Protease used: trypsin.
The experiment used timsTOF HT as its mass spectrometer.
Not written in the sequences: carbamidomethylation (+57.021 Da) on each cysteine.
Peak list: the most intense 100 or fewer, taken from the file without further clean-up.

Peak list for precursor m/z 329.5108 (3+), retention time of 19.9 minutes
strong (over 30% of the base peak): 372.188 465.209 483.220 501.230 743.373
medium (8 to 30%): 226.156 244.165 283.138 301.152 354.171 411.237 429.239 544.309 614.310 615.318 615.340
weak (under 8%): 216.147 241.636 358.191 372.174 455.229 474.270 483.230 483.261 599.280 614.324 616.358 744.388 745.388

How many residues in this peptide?
9 residues.

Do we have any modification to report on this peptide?
The answer is no.

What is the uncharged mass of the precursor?
Neutral mass: 985.511 Da; formula: (m/z − 1.00728) × 3.

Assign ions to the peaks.
244.165 y2, 544.309 y5, 615.340 y6, 744.388 y7, 429.239 y8^2, 372.174 b3, 226.156 y2-H2O, 301.152 GKD internal, 372.188 AGKD internal

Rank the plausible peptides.
EIEAGKDPK
ID confidence: 99%

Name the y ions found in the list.
y2, y5, y6, y7 and y8.

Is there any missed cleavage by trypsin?
1 altogether: after K6.